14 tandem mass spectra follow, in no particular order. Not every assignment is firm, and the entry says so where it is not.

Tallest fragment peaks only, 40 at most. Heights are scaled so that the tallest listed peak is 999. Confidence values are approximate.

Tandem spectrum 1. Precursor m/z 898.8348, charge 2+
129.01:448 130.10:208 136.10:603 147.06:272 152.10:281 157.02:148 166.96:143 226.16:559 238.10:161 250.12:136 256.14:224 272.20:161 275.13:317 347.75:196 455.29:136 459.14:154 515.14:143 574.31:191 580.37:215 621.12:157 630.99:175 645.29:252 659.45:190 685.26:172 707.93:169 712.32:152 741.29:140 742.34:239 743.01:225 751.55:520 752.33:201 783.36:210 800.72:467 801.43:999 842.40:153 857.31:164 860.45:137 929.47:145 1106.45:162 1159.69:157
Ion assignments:
  751.55 y15-H3PO4^2
  800.72 y15^2
  129.01 y1-H2O
  275.13 y3
  147.06 y1
  645.29 y7-H3PO4
  743.01 y7
  256.14 a3
  574.31 y6-H3PO4
  459.14 y5-H3PO4
  741.29 b8-H3PO4
  860.45 y9-H3PO4
Leading candidate: VPSAS[Phospho]DSDSKADS[Phospho]DGAK (40%); else VPSASDS[Phospho]DSKADS[Phospho]DGAK (35%); else VPS[Phospho]ASDSDSKADS[Phospho]DGAK (15%)
The peaks do not settle the modification site.
Protein match: Hepatoma-derived growth factor-related protein 2 (Hdgfl2, Q3UMU9); Species: Mus musculus; Measured neutral mass: 1795.655 Da

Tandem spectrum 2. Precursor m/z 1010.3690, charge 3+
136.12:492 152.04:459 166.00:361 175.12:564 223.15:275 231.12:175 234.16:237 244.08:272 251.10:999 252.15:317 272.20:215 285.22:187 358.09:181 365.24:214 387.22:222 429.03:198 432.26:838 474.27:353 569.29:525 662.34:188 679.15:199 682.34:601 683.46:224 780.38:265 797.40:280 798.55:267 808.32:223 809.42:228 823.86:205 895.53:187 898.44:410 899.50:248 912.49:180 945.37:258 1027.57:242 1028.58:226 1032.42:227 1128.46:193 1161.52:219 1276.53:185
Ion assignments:
  251.10 b2
  432.26 y4
  682.34 y6
  175.12 y1
  569.29 y5
  898.44 y8
  797.40 y7
  223.15 a2
  780.38 y7-NH3 or a7
  899.50 y8+i
  1027.57 y9
  683.46 y6+i
  808.32 b7
  365.24 b3
  679.15 b6
  1128.46 y10
  662.34 b6-NH3
  285.22 y5^2
  358.09 y3-NH3
Leading candidate: LHNENAEMDS[Phospho]DSS[Phospho]S[Phospho]SGTETDLHGSLR (10%); else LHNENAEMDS[Phospho]DS[Phospho]S[Phospho]SSGTETDLHGSLR (10%); else LHNENAEMDS[Phospho]DSSS[Phospho]S[Phospho]GTETDLHGSLR (10%); else LHNENAEMDS[Phospho]DS[Phospho]SSS[Phospho]GTETDLHGSLR (10%); else other (60%)
The peaks do not settle the modification site.
Measured neutral mass: 3028.085 Da

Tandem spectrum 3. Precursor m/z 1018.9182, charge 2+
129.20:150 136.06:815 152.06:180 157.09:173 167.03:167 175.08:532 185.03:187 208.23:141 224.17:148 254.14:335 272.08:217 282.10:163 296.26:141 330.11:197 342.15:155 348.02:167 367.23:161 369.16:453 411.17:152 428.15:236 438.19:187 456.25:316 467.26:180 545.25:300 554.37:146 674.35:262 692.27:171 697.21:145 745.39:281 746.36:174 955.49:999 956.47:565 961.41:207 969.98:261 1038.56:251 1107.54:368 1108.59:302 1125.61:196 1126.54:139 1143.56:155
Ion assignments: no assignments
Leading candidate: no confident match
Measured neutral mass: 2035.822 Da

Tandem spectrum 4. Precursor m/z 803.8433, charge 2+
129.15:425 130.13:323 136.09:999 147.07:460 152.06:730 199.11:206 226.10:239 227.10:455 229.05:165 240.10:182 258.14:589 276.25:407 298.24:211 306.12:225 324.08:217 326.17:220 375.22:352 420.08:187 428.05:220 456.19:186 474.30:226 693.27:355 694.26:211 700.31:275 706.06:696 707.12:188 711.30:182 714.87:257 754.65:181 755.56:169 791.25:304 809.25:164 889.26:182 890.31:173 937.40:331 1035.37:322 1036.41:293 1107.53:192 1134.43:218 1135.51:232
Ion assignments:
  258.14 y2-H2O
  147.07 y1
  129.15 a1
  276.25 y2
  375.22 y3
  1035.37 b9-H3PO4
  700.31 y6
  226.10 b2-H3PO4
  474.30 y4
  306.12 b2-H2O
  1134.43 b10-H3PO4
  324.08 b2
  707.12 b5
  456.19 y4-H2O
  889.26 b7-H2O
  809.25 b7-H3PO4
Leading candidate: RS[Phospho]S[Phospho]SELSPEVVEK (45%); else RS[Phospho]SS[Phospho]ELSPEVVEK (40%); else RSS[Phospho]S[Phospho]ELSPEVVEK (5%)
The peaks do not settle the modification site.
Protein match: Serine/arginine repetitive matrix protein 2 (Srrm2, Q8BTI8); Species: Mus musculus; Measured neutral mass: 1605.672 Da

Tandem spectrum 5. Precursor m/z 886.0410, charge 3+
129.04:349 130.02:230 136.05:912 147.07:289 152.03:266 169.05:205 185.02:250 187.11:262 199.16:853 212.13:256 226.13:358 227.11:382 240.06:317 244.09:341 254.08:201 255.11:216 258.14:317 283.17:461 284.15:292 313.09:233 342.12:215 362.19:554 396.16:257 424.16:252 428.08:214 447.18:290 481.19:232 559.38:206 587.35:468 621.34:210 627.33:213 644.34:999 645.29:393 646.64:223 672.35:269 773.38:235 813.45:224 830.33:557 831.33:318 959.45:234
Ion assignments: no assignments
Leading candidate: not identified
Measured neutral mass: 2655.101 Da

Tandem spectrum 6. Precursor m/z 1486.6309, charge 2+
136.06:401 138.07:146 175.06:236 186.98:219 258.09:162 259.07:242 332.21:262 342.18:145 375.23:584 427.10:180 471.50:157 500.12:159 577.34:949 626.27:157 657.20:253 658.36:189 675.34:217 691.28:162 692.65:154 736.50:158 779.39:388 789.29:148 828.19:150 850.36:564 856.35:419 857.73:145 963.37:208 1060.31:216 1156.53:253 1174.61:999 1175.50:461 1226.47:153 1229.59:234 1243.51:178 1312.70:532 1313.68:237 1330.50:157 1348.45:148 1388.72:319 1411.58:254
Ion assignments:
  1174.61 y11
  577.34 y5
  375.23 y3
  850.36 y8
  1175.50 y11+i
  856.35 b8-H2O
  779.39 y7
  332.21 a3
  657.20 b6-H2O
  1156.53 y11-H2O
  175.06 y1
  1229.59 y22-H3PO4^2
  675.34 b6 or y6-NH3
  963.37 y9
  1243.51 y12-H3PO4
  342.18 b3-H2O
Leading candidate: ETEGEEQAQLLHVS[Phospho]S[Phospho]PNLASDSDLSR (80%); else ET[Phospho]EGEEQAQLLHVSS[Phospho]PNLASDSDLSR (10%)
The peaks do not settle the modification site.
Protein match: Potassium voltage-gated channel subfamily A member 1 (Kcna1, P16388); Species: Mus musculus; Measured neutral mass: 2971.247 Da

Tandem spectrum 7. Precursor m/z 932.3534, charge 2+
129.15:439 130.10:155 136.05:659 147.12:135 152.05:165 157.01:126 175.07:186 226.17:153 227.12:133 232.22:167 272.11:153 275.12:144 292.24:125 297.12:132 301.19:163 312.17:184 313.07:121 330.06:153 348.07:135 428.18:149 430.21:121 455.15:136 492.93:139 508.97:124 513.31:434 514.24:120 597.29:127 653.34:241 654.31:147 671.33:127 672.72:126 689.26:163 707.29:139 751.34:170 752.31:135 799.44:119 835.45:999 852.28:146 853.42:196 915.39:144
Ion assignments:
  513.31 y5-H3PO4
  175.07 y1
  751.34 y7-H2O
  232.22 y2
  301.19 y3-H3PO4
  275.12 b2-NH3
  671.33 y7-H3PO4
  157.01 y1-H2O
  292.24 b2
Leading candidate: YKNS[Phospho]LET[Phospho]VGTPDS[Phospho]GR (30%); else YKNS[Phospho]LETVGT[Phospho]PDS[Phospho]GR (30%); else YKNSLET[Phospho]VGT[Phospho]PDS[Phospho]GR (30%); else YKNS[Phospho]LET[Phospho]VGT[Phospho]PDSGR (5%)
The peaks do not settle the modification site.
Protein match: Synaptotagmin-7 (Syt7, Q9R0N7); Species: Mus musculus; Measured neutral mass: 1862.692 Da

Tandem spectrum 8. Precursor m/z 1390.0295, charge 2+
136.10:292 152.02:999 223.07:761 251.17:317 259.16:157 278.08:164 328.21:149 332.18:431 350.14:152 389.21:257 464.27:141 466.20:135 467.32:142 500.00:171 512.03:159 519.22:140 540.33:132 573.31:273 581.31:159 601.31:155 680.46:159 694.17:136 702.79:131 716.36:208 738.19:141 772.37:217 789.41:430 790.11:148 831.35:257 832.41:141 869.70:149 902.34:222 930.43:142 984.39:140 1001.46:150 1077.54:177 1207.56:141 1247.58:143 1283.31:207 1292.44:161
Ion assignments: no assignments
Leading candidate: not identified
Measured neutral mass: 2778.044 Da

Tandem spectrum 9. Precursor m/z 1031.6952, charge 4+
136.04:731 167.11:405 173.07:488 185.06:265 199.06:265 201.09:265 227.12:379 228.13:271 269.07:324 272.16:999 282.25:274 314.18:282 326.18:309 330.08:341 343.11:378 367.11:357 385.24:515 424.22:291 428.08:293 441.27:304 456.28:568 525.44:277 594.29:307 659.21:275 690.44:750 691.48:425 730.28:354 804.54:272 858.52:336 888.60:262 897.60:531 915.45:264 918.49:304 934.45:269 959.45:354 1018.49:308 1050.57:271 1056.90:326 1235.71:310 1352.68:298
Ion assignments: no assignments
Leading candidate: none found
Measured neutral mass: 4122.752 Da

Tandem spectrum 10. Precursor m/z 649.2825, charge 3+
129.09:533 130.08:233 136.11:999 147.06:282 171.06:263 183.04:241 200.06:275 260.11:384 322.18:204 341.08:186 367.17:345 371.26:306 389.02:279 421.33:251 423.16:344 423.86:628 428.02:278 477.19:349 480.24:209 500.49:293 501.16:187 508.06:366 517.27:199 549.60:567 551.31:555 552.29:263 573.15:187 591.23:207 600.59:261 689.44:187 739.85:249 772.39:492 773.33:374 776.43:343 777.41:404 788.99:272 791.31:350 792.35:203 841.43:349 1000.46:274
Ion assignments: no assignments
Leading candidate: not identified
Measured neutral mass: 1944.826 Da

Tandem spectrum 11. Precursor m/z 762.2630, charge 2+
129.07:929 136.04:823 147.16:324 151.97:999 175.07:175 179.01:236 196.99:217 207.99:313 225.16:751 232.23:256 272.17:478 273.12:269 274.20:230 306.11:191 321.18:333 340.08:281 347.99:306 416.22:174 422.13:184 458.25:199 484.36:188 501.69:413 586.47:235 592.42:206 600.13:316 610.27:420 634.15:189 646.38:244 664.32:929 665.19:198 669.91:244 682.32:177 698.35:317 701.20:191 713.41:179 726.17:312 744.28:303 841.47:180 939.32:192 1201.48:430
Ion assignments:
  129.07 y1-H2O
  136.04 Imm-Y
  225.16 b2
  1201.48 y11-H3PO4
  321.18 y3
  147.16 y1
  726.17 b7-H3PO4
  340.08 b3
  669.91 y12-H3PO4^2
  196.99 a2
  939.32 b8
  422.13 y4
  841.47 b8-H3PO4
  713.41 p-H3PO4^2
  682.32 y6-H2O
Leading candidate: SHDS[Phospho]DDSDYTSSK (50%); else SHDSDDSDYT[Phospho]SSK (25%); else SHDSDDS[Phospho]DYTSSK (15%); else SHDSDDSDYTSS[Phospho]K (5%)
The peaks do not settle the modification site.
Protein match: G patch domain-containing protein 8 (Gpatch8, A2A6A1); Species: Mus musculus; Measured neutral mass: 1522.511 Da

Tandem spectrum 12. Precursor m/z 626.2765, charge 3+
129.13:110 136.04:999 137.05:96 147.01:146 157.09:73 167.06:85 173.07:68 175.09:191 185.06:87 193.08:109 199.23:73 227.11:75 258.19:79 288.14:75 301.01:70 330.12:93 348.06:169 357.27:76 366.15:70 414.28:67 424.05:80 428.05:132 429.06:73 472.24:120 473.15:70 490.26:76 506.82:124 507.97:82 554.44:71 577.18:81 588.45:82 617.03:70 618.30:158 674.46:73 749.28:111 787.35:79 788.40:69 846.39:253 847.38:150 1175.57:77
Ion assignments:
  136.04 Imm-Y
  846.39 y8
  175.09 y1 or b2
  618.30 y6
  847.38 y8+i
  147.01 a2
  506.82 y10-H3PO4^2
  472.24 y9^2 or y4-H2O
  749.28 y7 or b8-H2O
  588.45 y11-H3PO4^2
  787.35 b16^2
  1175.57 y11-H3PO4
  490.26 y4
  674.46 y13-H3PO4^2
  301.01 b4-H2O
  414.28 b5-H2O
Leading candidate: SSSGLATYS[Phospho]PPMGAVSER (85%); else SS[Phospho]SGLATYSPPMGAVSER (5%); else S[Phospho]SSGLATYSPPMGAVSER (5%)
The peaks do not settle the modification site.
Elemental formula: C75H122N21O31PS; Intensity explained: 57%; Protein match: Neurofibromin (Nf1, Q04690); Species: Mus musculus; Measured neutral mass: 1875.808 Da

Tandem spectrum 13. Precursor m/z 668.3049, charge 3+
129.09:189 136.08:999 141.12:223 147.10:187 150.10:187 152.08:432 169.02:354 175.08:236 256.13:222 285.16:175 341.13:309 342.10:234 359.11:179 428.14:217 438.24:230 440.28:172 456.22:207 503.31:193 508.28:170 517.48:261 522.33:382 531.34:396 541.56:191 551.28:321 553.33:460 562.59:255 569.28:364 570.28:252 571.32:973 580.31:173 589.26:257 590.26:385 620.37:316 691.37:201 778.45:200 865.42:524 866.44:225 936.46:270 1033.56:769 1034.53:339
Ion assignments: no assignments
Leading candidate: unassigned
Measured neutral mass: 2001.893 Da

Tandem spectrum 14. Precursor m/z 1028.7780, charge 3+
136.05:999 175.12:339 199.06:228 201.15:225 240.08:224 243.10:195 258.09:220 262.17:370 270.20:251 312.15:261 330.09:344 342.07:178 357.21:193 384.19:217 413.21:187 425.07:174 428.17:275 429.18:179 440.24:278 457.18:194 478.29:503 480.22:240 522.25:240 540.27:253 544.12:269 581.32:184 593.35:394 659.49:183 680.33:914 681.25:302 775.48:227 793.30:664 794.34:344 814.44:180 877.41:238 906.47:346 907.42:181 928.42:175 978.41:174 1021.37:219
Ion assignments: no assignments
Leading candidate: no reliable match
Measured neutral mass: 3083.312 Da

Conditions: Species of origin: Mus musculus. Data were collected on Orbitrap Fusion Lumos. The fragment scans are low resolution (about ±0.5 m/z).